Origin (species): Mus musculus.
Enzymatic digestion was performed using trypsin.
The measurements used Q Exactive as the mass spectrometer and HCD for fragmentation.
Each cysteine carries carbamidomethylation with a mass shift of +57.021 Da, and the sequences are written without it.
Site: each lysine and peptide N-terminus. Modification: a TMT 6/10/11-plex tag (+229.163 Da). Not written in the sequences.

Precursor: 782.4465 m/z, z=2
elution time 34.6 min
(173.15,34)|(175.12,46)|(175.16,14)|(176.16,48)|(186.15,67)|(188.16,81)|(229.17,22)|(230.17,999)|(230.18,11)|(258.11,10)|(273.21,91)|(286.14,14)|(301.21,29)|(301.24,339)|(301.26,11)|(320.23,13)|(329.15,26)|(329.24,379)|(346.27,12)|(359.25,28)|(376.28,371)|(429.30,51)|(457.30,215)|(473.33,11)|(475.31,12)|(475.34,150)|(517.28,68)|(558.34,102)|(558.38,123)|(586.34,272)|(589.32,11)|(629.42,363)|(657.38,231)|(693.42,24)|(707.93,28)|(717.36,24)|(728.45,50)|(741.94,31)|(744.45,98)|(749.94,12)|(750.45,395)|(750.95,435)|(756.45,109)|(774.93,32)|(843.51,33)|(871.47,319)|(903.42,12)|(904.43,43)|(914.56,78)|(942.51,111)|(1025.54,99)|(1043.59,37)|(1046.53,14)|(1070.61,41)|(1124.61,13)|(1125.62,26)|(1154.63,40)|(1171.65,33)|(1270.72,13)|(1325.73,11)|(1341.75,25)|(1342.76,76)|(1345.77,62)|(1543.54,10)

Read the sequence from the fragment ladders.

A neutral mass of 1562.878 Da follows from the precursor at m/z 782.4465 with charge 2+.

y series, C-terminal end first, starting from the mass of water plus a proton (19.018):
y1 376.28: +357.26 = K(+229.16)
y2 475.34: +99.06 = V
y4 693.42: +218.08 = tentatively A + M(+15.99), or M + S, order unknown
Going from the last y ion to the whole peptide (MH+): 870.47 = a gap of unknown composition

b series, N-terminal end first, starting from the mass of a proton (1.007):
b1 329.24: +328.23 = V with the terminal +229.16
b2 457.30: +128.06 = Q
b3 586.34: +129.04 = E
b4 657.38: +71.04 = A
b5 756.45: +99.07 = V
b6 871.47: +115.02 = D
b7 942.51: +71.04 = A
From the last b ion to the whole peptide (MH+, less water): 603.37 = a gap of unknown composition

From b 942.51, y 475.34 and the neutral mass: 147.04 = M(+15.99)

The matched sequence, VQEAVDAM(+15.99)VK, has a theoretical mass of 1562.874 Da.

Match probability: 99%
What each peak is: y1 376.28 | y2 475.34 | y4 693.42 | b1 329.24 | b2 457.30 | b3 586.34 | b4 657.38 | b5 756.45 | b6 871.47 | b7 942.51 | y1-NH3 359.25 | y3-CH4SO 558.38 | y4-CH4SO 629.42 | y5-CH4SO 744.45 | y6-CH4SO 843.51 | y7-CH4SO 914.56 | y8-CH4SO 1043.59 | y9-CH4SO 1171.65 | b8-CH4SO 1025.54 | b9-CH4SO 1124.61 | a1 301.24 | a2 429.30 | a3 558.34 | a5 728.45 | precursor-CH4SO++ 750.45 | internal QE 258.11 | internal AVD 286.14 | internal QEA 329.15 | intact tag 230.17 | precursor-CH4SO++ iso1 750.95